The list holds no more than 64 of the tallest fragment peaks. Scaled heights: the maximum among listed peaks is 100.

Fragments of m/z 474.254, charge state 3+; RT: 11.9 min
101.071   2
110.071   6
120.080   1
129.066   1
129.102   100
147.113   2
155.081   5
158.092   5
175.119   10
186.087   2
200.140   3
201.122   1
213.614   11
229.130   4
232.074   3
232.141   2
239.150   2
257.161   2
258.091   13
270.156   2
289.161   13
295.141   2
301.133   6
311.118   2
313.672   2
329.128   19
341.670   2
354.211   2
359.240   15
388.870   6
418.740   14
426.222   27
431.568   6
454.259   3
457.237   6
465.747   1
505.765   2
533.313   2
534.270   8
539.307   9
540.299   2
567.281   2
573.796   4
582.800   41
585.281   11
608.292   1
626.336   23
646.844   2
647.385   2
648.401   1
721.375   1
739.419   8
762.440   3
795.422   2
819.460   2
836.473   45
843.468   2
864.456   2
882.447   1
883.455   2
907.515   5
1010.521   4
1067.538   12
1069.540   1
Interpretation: GAKPGCAPLSIHGGR
Assignment confidence: 0.99
Modified residues: none
Calculated mass: 1419.7405 Da
Matched intensity: 68%
Source protein: 3-phosphoshikimate 1-carboxyvinyltransferase (aroA, B2UN97)
Position in protein: 147-161
Protein's organism: Akkermansia muciniphila
Residues whose order the peaks leave open: G1-A2
Explained peaks: 101.071: a(2) | 110.071: H immonium | 120.080: b(3)-H2O++ | 129.066: b(2) | 155.081: int(PG) | 158.092: y(1)-NH3 | 175.119: y(1) | 200.140: int(AK) | 201.122: int(LS) | 213.614: y(4)++ | 232.074: int(GCA) | 232.141: y(2) | 239.150: b(3)-H2O | 257.161: b(3) | 258.091: int(PGC) | 270.156: y(5)++ | 289.161: y(3) | 313.672: y(6)++ | 329.128: int(PGCA) | 341.670: b(8)++ | 354.211: b(4) | 388.870: y(12)+++ | 418.740: y(8)++ | 426.222: y(4) | 431.568: y(13)+++ | 454.259: y(9)++ | 505.765: y(10)++ | 534.270: y(11)++ | 539.307: y(5) | 573.796: y(12)-H2O++ | 582.800: y(12)++ | 585.281: b(7) | 626.336: y(6) | 646.844: y(13)++ | 739.419: y(7) | 795.422: b(9) | 836.473: y(8) | 882.447: b(10) | 907.515: y(9) | 1010.521: y(10) | 1067.538: y(11)

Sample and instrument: organism=Akkermansia muciniphila ATCC BAA-835. Recorded for this sample: strain: MucT (ATCC BAA-835); material: cells; medium: basal medium; treatment: vehicle control; time: 12 h. Digestion of the proteins employed trypsin. The instrument was Orbitrap Exploris 480, and the fragmentation method was HCD.